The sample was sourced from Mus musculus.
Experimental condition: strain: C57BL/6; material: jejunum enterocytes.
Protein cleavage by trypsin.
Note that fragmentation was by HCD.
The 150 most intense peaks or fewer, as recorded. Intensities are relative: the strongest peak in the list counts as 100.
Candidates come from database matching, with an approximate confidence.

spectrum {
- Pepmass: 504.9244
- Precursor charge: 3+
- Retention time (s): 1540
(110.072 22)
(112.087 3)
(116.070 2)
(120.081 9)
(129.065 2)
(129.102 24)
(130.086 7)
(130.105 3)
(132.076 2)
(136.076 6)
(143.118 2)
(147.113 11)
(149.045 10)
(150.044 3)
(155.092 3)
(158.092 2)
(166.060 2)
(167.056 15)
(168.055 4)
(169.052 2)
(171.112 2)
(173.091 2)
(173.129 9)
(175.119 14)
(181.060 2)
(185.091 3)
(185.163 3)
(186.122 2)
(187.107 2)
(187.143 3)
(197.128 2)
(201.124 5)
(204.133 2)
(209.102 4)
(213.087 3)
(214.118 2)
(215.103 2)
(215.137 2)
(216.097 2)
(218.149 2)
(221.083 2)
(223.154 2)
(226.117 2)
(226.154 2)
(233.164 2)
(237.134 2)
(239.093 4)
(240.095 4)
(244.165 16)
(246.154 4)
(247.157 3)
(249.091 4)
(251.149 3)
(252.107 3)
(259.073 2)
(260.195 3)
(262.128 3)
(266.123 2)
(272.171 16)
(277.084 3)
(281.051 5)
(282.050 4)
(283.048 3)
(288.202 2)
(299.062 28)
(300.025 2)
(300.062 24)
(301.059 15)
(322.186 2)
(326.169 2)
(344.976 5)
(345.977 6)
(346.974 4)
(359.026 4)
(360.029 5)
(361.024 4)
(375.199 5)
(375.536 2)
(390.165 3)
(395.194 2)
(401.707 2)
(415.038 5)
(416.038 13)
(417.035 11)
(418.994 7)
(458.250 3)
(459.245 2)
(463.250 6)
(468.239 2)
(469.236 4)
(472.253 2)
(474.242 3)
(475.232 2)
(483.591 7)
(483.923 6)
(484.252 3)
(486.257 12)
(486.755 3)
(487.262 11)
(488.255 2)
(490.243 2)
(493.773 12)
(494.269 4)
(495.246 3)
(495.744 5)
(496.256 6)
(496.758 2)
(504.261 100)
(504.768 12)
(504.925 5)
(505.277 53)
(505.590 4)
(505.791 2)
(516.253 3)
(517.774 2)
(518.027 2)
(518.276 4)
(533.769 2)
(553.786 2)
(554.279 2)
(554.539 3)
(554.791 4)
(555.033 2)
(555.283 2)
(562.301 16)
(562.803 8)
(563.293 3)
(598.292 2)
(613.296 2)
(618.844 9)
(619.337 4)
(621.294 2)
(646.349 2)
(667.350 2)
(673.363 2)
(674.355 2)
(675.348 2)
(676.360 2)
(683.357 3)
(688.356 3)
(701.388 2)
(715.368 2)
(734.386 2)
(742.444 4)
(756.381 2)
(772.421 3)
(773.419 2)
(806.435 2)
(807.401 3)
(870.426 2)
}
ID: M[Oxidation]ELHALSTGREPR (very high)
Modifications: oxidation on M1; Elemental formula: C62H105N21O21S; Calculated mass: 1511.7515 Da; Backbone bonds with an ion: 8 of 12; Taxon: Mus musculus; Observed mass: 1511.751 Da; Order not fixed by the main ion series: S7-E11
Fragment ions: H immonium 110.072; R-NH3 immonium 112.087; y1-NH3 158.092; y1 175.119; b2-CH4SO 213.087; a2 249.091; b2-H2O 259.073; y2 272.171; b2 277.084; LHA internal 322.186; b3-CH4SO 326.169; b3 390.165; y7++ 401.707; y8++ 458.250; prec-CH4SO+++ 483.591; prec-CH4SO+++ isotope 483.923; y9++ 493.773; prec+++ 504.925; y10-NH3++ 553.786; y10++ 562.301; y10++ isotope 562.803; y11++ 618.844; b11++ 621.294; y12-H2O++ 674.355; y12++ 683.357; b7-CH4SO 734.386